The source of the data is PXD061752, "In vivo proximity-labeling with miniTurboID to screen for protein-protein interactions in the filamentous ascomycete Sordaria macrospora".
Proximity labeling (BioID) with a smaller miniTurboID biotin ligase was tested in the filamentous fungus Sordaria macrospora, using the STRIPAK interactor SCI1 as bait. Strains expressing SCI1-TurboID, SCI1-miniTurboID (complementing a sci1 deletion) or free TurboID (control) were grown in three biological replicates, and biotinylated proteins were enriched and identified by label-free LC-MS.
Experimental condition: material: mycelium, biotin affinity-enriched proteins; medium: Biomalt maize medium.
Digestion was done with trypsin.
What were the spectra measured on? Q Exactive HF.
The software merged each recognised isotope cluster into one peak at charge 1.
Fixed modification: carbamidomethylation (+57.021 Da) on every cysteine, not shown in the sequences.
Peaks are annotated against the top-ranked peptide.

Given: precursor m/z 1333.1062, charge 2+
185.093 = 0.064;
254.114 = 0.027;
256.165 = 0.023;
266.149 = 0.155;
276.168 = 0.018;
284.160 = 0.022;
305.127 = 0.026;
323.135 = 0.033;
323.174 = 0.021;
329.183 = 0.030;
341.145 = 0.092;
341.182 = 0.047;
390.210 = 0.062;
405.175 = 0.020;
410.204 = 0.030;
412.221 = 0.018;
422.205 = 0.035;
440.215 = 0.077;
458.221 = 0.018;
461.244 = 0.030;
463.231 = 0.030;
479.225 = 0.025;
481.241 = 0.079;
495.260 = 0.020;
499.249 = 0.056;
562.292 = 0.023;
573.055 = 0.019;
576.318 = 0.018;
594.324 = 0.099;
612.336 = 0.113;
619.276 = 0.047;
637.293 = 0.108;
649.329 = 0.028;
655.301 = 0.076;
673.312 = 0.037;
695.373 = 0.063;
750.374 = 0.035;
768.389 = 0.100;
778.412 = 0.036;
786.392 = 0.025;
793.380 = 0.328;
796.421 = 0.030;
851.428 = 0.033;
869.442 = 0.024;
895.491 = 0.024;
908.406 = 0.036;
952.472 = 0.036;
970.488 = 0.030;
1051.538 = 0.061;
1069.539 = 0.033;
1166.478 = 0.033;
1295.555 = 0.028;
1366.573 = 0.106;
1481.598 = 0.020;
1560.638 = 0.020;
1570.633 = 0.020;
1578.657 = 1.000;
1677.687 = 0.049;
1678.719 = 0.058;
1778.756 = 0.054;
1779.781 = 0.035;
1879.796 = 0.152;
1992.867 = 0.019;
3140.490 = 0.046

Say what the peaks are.
276.168 -> y2 +TR, 390.210 -> y3 +N, 461.244 -> y4 +A, 562.292 -> y5 +T, 649.329 -> y6 +S, 793.380 -> y8 +GS, 908.406 -> y9 +D, 1166.478 -> y11 +EE, 1295.555 -> y12 +E, 1366.573 -> y13 +A, 1481.598 -> y14 +D, 1578.657 -> y15 +P, 1677.687 -> y16 +V, 1778.756 -> y17 +T, 1879.796 -> y18 +T, 1992.867 -> y19 +L, 458.221 -> b5, 673.312 -> b8 +GSA, 786.392 -> b9 +L, 1560.638 -> y15-H2O, 254.114 -> b3-H2O, 341.145 -> b4-H2O, 440.215 -> b5-H2O, 655.301 -> b8-H2O, 768.389 -> b9-H2O, 869.442 -> b10-H2O, 970.488 -> b11-H2O, 1069.539 -> b12-H2O, 185.093 -> internal-SP, 266.149 -> internal-PSV-H2O, 284.160 -> internal-PSV, 329.183 -> internal-GSAL, 341.182 -> internal-PSVG, 499.249 -> internal-PSVGSA

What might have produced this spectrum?
SSPSVGSALTTVPDAEEEDGSSTANTR (prob. 99%)

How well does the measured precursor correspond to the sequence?
Theoretical m/z 1333.1072; mass error -0.7 ppm.

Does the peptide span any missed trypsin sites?
Missed sites: 0.

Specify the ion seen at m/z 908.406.
The signal at m/z 908.406 is annotated y9: the last 9 residues (DGSSTANTR), charge 1+.

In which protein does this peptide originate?
Uncharacterized protein (SMACR_00877, A0A8S8ZJP6), residues 334 to 360 (shared; other genes: 1).